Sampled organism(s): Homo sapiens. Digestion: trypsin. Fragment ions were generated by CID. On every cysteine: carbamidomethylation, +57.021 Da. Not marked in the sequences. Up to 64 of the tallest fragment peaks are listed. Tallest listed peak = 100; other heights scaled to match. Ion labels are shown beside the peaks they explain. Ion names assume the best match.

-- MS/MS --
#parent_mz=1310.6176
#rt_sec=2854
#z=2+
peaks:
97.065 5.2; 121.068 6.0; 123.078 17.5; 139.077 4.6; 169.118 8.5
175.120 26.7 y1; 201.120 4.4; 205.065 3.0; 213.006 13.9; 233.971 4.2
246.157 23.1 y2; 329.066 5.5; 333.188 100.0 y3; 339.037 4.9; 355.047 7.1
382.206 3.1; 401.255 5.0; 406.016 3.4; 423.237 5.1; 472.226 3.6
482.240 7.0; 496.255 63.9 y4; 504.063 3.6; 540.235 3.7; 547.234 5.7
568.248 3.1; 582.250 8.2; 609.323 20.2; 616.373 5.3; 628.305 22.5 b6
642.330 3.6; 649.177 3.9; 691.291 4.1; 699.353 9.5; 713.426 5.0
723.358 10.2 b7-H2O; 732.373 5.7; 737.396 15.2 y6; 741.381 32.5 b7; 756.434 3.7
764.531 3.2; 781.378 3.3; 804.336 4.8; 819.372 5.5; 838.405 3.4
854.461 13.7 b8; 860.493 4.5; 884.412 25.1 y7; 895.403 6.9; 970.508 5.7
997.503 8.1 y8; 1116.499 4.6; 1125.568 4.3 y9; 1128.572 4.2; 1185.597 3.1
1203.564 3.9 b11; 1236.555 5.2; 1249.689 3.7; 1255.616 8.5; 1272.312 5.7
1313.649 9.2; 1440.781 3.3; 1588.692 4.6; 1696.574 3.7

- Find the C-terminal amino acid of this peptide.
  R (arginine).

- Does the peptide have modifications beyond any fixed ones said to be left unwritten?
  Yes. To be listed: oxidation on M10 and oxidation on M16.

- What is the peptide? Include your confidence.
  GVDLDQLLDM[Oxidation]SYEQLM[Oxidation]QLYSAR, 99%

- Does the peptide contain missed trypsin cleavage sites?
  No.

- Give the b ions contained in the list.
  b6, b7, b8 and b11.

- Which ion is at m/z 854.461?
  m/z 854.461 is b8: the first 8 residues (GVDLDQLL), charge 1+.

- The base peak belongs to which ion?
  m/z 333.188 = y3; the last 3 residues (SAR), charge 1+.